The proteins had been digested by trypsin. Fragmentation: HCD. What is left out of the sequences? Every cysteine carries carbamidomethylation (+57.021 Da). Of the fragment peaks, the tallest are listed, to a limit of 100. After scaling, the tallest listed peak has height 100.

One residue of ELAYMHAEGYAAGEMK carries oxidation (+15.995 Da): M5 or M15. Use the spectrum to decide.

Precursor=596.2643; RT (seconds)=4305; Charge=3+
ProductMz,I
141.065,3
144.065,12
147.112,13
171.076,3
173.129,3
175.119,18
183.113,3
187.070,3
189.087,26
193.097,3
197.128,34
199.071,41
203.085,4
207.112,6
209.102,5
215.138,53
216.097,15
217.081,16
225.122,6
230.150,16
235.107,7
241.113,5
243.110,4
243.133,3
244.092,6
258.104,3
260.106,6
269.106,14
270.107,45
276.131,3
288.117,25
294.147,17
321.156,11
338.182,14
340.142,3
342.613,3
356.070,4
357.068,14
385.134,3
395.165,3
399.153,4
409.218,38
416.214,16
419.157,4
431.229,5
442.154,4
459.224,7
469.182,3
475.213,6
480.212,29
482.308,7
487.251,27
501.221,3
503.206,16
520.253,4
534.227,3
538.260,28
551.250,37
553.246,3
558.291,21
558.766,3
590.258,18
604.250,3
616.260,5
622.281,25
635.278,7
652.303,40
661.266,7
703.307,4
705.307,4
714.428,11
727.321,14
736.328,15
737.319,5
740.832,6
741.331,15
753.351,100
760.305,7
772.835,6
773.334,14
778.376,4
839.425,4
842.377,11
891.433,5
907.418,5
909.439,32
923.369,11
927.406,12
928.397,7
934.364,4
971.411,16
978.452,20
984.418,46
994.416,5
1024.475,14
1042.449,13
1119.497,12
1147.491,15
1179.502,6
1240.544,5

The modified residue is M15: ELAYMHAEGYAAGEM(+15.99)K. y4 at 480.212, y5 at 551.250 and y6 at 622.281 can be explained by M15 but not by M5.

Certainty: 99%
Fragment matches: 147.112 y1; 215.138 a2; 225.122 b2-H2O; 230.150 y2-CH4SO; 243.133 b2; 276.131 y5(2+); 294.147 y2; 340.142 int. MHA; 395.165 int. HAEG; 416.214 y4-CH4SO; 459.224 b4-H2O; 469.182 int. MHAE; 480.212 y4; 487.251 y5-CH4SO; 503.206 int. AYMH; 534.227 y5-NH3; 551.250 y5; 553.246 y15(3+); 558.291 y6-CH4SO; 590.258 y11(2+); 622.281 y6; 705.307 y13-CH4SO(2+); 727.321 b6-H2O; 737.319 y13(2+); 740.832 y14-CH4SO(2+); 772.835 y14(2+); 778.376 y8-CH4SO; 842.377 y8; 907.418 y9-CH4SO; 927.406 b8-H2O; 971.411 y9; 978.452 y10-CH4SO; 984.418 b9-H2O; 1042.449 y10; 1147.491 b10-H2O; 1179.502 y11
Probably co-isolated: DTAMQNTDGVTNEAYR, charge 3, m/z 595.93; its peaks: 175.119 y1; 217.081 b2; 288.117 b3; 338.182 y2; 409.218 y3; 419.157 b4; 538.260 y4; 652.303 y5; 753.351 y6; 909.439 y8